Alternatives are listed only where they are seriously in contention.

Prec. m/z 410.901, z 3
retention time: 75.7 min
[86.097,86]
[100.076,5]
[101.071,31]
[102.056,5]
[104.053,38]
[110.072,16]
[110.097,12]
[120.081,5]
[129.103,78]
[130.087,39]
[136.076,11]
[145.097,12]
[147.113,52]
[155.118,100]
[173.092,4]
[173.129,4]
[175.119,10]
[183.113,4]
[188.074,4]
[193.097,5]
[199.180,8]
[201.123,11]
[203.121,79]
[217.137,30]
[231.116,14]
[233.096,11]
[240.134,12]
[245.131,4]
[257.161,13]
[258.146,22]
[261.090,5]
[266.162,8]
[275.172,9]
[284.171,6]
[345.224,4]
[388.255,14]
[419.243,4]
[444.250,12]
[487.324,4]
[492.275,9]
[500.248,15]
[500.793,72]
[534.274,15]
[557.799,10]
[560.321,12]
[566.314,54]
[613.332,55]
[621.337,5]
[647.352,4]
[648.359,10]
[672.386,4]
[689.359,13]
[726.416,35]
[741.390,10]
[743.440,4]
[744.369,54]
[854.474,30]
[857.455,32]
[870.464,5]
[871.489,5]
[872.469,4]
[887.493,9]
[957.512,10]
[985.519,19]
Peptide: VMILRDDIQK
Assignment confidence: high
Could also be: none found
Mods: none
Calculated monoisotopic mass: 1229.6802 Da
Share of listed intensity explained: 54%
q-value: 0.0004
Measured neutral mass: 1229.681 Da
Stretches of unproven order: L4-D7
Fragment assignments: 86.10: imm(L/I); 101.07: imm(Q); 104.05: imm(M); 129.10: y1-H2O+; 130.09: y1-NH3+; 147.11: y1+; 203.12: a2+; 217.14: internal MI-CO; 231.12: b2+; 245.13: internal MI; 257.16: y2-H2O+; 258.15: y2-NH3+; 275.17: y2+; 388.26: y3+; 444.25: y7++; 492.28: y8-NH3++; 500.25: internal LRDD; 500.79: y8++; 557.80: y9-NH3++; 566.31: y9++; 870.46: y7-NH3+; 887.49: y7+

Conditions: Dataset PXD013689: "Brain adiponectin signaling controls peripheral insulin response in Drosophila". The biological source of the sample is Drosophila melanogaster. Sample details: material: whole larvae lysate; extract: anti-Myc immunoprecipitation. Digested with trypsin. What were the spectra measured on? Q Exactive.